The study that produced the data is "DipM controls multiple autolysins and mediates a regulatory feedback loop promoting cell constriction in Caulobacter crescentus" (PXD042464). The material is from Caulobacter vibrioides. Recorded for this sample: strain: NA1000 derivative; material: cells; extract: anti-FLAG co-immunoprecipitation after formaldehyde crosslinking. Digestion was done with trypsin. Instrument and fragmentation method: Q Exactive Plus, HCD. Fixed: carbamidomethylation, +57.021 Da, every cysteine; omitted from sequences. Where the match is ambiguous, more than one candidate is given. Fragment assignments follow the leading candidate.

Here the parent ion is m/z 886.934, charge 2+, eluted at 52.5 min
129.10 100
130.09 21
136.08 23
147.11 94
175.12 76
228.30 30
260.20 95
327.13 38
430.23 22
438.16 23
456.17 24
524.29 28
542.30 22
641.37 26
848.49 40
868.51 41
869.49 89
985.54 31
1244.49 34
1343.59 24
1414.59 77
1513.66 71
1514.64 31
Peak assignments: 129.10 y1-H2O | 130.09 y1-NH3 | 147.11 y1 | 260.20 y2 | 327.13 b3 | 438.16 b4-H2O | 456.17 b4 | 848.49 y8 | 985.54 y9 | 1244.49 b11 | 1414.59 b13 | 1513.66 b14
Likeliest peptide: [Gln->pyro-Glu]-QQSEANFHGFDVAVLK
How sure: confident, 99%
Alternative assignments: none
Mods: cyclisation to pyroglutamate on the N-terminus
Explained intensity: 61%
Cleavages seen: 8 of 15
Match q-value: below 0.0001
Protein: Glycine--tRNA ligase alpha subunit (glyQ, B8H516)
Species: Caulobacter vibrioides